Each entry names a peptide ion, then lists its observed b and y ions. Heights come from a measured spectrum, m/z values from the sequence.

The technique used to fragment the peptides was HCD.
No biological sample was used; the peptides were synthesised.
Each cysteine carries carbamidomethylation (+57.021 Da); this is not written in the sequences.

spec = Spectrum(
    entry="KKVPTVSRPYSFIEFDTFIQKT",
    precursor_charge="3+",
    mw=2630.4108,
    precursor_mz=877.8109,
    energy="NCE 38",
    ms2=[(120.066, 15, "y1"), (129.102, 1000, "b2(2+)"), (248.160, 209, "y2"), (257.197, 202, "b2"), (356.266, 365, "b3"), (376.219, 47, "y3"), (489.303, 22, "y4"), (695.896, 36, "b12(2+)"), (752.438, 22, "b13(2+)"), (816.959, 41, "b14(2+)"), (819.906, 16, "y13(2+)"), (890.493, 14, "b15(2+)"), (948.007, 33, "b16(2+)"), (989.999, 21, "y16(2+)"), (998.531, 19, "b17(2+)"), (1072.065, 21, "b18(2+)"), (1138.583, 16, "y19(2+)")]
)

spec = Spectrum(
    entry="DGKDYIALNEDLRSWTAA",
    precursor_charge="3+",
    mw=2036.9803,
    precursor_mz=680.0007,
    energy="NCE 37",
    ms2=[(161.092, 1000, "y2"), (262.140, 97, "y3"), (301.151, 233, "b3"), (416.178, 637, "b4"), (579.241, 814, "b5"), (674.325, 167, "b12(2+)"), (691.352, 248, "y6"), (692.325, 540, "b6"), (752.376, 80, "b13(2+)"), (763.362, 777, "b7"), (804.436, 481, "y7"), (876.446, 229, "b8"), (919.463, 380, "y8"), (1048.506, 188, "y9"), (1162.549, 352, "y10")]
)

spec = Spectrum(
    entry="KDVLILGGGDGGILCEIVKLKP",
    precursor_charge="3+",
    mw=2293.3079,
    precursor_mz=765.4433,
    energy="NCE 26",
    ms2=[(116.071, 707, "y1"), (244.129, 228, "b2"), (244.166, 191, "y2"), (569.366, 331, "b5"), (682.450, 288, "b6"), (799.416, 203, "b16(2+)"), (806.940, 497, "y16(2+)"), (863.482, 571, "y17(2+)"), (920.024, 240, "y18(2+)"), (976.566, 205, "y19(2+)"), (986.570, 212, "y8"), (1026.082, 1000, "b20(2+)"), (1026.100, 1000, "y20(2+)"), (1082.584, 259, "b12"), (1083.614, 240, "y21(2+)"), (1090.130, 587, "b21(2+)"), (1099.654, 171, "y9"), (1195.668, 272, "b13")]
)

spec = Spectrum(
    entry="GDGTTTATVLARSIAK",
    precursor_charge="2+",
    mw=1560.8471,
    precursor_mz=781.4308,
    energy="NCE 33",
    ms2=[(147.113, 269, "y1"), (173.056, 104, "b2"), (218.150, 357, "y2"), (230.077, 120, "b3"), (331.125, 179, "b4"), (331.234, 45, "y3"), (418.266, 77, "y4"), (432.173, 54, "b5"), (479.806, 32, "y9(2+)"), (515.324, 47, "y10(2+)"), (533.220, 40, "b6"), (565.848, 141, "y11(2+)"), (574.367, 167, "y5"), (604.257, 38, "b7"), (616.372, 219, "y12(2+)"), (645.404, 357, "y6"), (666.896, 75, "y13(2+)"), (695.407, 316, "y14(2+)"), (705.305, 23, "b8"), (752.920, 34, "y15(2+)"), (758.488, 660, "y7"), (857.557, 474, "y8"), (958.604, 1000, "y9"), (1029.641, 769, "y10"), (1130.689, 623, "y11"), (1231.737, 347, "y12"), (1332.785, 19, "y13"), (1344.712, 78, "b14"), (1389.806, 13, "y14"), (1415.749, 71, "b15")]
)

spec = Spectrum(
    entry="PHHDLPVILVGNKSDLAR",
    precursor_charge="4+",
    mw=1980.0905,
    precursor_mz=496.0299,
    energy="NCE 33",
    ms2=[(175.119, 188, "y1"), (235.119, 240, "b2"), (244.106, 193, "b4(2+)"), (246.156, 63, "y2"), (300.648, 146, "b5(2+)"), (345.201, 85, "y6(2+)"), (349.174, 696, "b6(2+)"), (359.240, 339, "y3"), (372.178, 86, "b3"), (398.709, 214, "b7(2+)"), (402.222, 95, "y7(2+)"), (430.733, 661, "y8(2+)"), (455.251, 81, "b8(2+)"), (461.277, 76, "y13(3+)"), (474.267, 175, "y4"), (474.273, 175, "b13(3+)"), (480.267, 1000, "y9(2+)"), (487.205, 503, "b4"), (536.809, 686, "y10(2+)"), (537.314, 416, "y15(3+)"), (561.299, 740, "y5"), (593.351, 420, "y11(2+)"), (600.289, 785, "b5"), (642.885, 103, "y12(2+)"), (689.394, 208, "y6"), (691.412, 94, "y13(2+)"), (697.342, 62, "b6"), (796.410, 515, "b7"), (803.437, 124, "y7"), (860.458, 792, "y8"), (909.494, 129, "b8"), (959.527, 394, "y9"), (1022.578, 16, "b9"), (1072.611, 144, "y10"), (1185.695, 42, "y11")]
)

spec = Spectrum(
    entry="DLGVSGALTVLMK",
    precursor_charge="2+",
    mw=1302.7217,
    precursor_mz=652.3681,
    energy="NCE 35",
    ms2=[(147.113, 77, "y1"), (229.118, 519, "b2"), (278.153, 91, "y2"), (286.140, 1000, "b3"), (385.208, 83, "b4"), (391.237, 174, "y3"), (472.240, 23, "b5"), (490.306, 96, "y4"), (591.353, 119, "y5"), (600.299, 9, "b7"), (704.438, 96, "y6"), (775.475, 45, "y7"), (832.496, 204, "y8"), (919.528, 689, "y9"), (1018.597, 48, "y10"), (1075.618, 197, "y11")]
)

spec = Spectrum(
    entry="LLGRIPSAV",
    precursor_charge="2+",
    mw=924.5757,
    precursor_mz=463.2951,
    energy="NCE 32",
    ms2=[(118.086, 198, "y1"), (189.123, 105, "y2"), (227.175, 126, "b2"), (373.208, 87, "y4"), (404.756, 17, "b8(2+)"), (440.298, 118, "b4"), (553.382, 65, "b5"), (699.415, 1000, "y7"), (737.467, 101, "b7"), (808.504, 191, "b8"), (812.499, 403, "y8")]
)

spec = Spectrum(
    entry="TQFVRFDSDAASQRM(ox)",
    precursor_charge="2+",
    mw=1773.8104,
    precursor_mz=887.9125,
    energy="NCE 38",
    ms2=[(166.053, 260, "y1"), (230.114, 1000, "b2"), (377.182, 411, "b3"), (548.757, 75, "b9(2+)"), (584.275, 78, "b10(2+)"), (632.352, 181, "b5"), (679.319, 102, "y6"), (805.390, 252, "b14(2+)"), (894.447, 612, "b7"), (1096.506, 958, "b9"), (1167.543, 167, "b10"), (1238.580, 176, "b11"), (1325.612, 93, "b12"), (1453.671, 90, "b13")]
)

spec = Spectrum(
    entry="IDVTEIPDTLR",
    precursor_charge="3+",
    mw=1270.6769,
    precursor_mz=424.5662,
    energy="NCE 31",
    ms2=[(175.119, 537, "y1"), (229.118, 348, "b2"), (288.203, 190, "y2"), (301.169, 403, "y5(2+)"), (328.187, 164, "b3"), (389.251, 209, "y3"), (429.234, 176, "b4"), (504.278, 300, "y4"), (558.277, 209, "b5"), (601.330, 1000, "y5"), (768.414, 68, "b7"), (944.505, 30, "y8")]
)

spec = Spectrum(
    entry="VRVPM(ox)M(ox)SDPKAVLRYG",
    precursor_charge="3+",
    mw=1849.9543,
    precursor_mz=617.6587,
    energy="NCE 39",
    ms2=[(226.653, 14, "b4(2+)"), (239.103, 40, "y2"), (256.177, 78, "b2"), (300.170, 44, "b5(2+)"), (355.245, 85, "b3"), (395.204, 34, "y3"), (403.748, 124, "y7(2+)"), (452.274, 300, "y8(2+)"), (508.288, 141, "y4"), (599.333, 53, "b5"), (607.356, 254, "y5"), (678.393, 1000, "y6"), (806.488, 284, "y7"), (903.541, 156, "y8"), (948.428, 77, "b8")]
)

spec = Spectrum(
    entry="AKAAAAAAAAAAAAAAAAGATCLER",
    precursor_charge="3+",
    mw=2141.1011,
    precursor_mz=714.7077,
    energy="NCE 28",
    ms2=[(175.119, 188, "y1"), (200.139, 60, "b2"), (304.162, 72, "y2"), (384.722, 68, "b10(2+)"), (413.251, 44, "b5"), (417.246, 41, "y3"), (420.240, 163, "b11(2+)"), (439.213, 31, "y8(2+)"), (455.759, 457, "b12(2+)"), (484.288, 80, "b6"), (491.277, 777, "b13(2+)"), (526.796, 820, "b14(2+)"), (555.325, 150, "b7"), (562.315, 750, "b15(2+)"), (577.276, 126, "y4"), (597.833, 312, "b16(2+)"), (626.362, 139, "b8"), (633.352, 127, "b17(2+)"), (678.324, 211, "y5"), (697.399, 156, "b9"), (723.362, 108, "y16(2+)"), (749.361, 207, "y6"), (768.436, 101, "b10"), (783.423, 39, "b21(2+)"), (806.383, 1000, "y7"), (839.473, 146, "b11"), (877.420, 480, "y8"), (910.510, 162, "b12"), (948.457, 387, "y9"), (981.548, 89, "b13"), (1019.494, 236, "y10"), (1052.585, 71, "b14"), (1090.531, 152, "y11"), (1161.568, 58, "y12")]
)

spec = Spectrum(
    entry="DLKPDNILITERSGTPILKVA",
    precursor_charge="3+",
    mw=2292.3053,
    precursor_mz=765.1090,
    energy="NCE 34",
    ms2=[(189.123, 452, "y2"), (229.118, 283, "b2"), (317.218, 1000, "y3"), (357.213, 212, "b3"), (430.302, 235, "y4"), (454.266, 98, "b4"), (455.256, 83, "b8(2+)"), (511.798, 35, "b9(2+)"), (569.293, 142, "b5"), (585.846, 37, "y11(2+)"), (640.439, 106, "y6"), (683.336, 156, "b6"), (749.454, 47, "y14(2+)"), (776.920, 50, "b14(2+)"), (796.420, 282, "b7"), (827.444, 679, "b15(2+)"), (863.017, 87, "y16(2+)"), (909.504, 141, "b8"), (932.512, 848, "b17(2+)"), (969.057, 777, "y18(2+)"), (989.054, 620, "b18(2+)"), (1022.588, 52, "b9"), (1033.104, 86, "y19(2+)"), (1053.102, 85, "b19(2+)"), (1170.684, 41, "y11"), (1271.732, 72, "y12"), (1384.816, 53, "y13")]
)

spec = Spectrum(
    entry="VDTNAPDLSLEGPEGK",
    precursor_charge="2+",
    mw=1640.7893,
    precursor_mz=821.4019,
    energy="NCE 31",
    ms2=[(147.113, 5, "y1"), (204.134, 47, "y2"), (215.103, 82, "b2"), (316.150, 39, "b3"), (430.230, 35, "y4"), (487.251, 215, "y5"), (501.230, 204, "b5"), (571.290, 99, "y11(2+)"), (598.283, 27, "b6"), (606.809, 34, "y12(2+)"), (616.294, 96, "y6"), (663.830, 3, "y13(2+)"), (714.354, 10, "y14(2+)"), (729.378, 72, "y7"), (816.410, 139, "y8"), (826.394, 11, "b8"), (929.494, 80, "y9"), (1026.510, 4, "b10"), (1044.521, 54, "y10"), (1141.573, 1000, "y11"), (1155.553, 4, "b11"), (1212.611, 123, "y12"), (1309.627, 5, "b13"), (1326.654, 47, "y13"), (1427.701, 9, "y14"), (1542.728, 5, "y15")]
)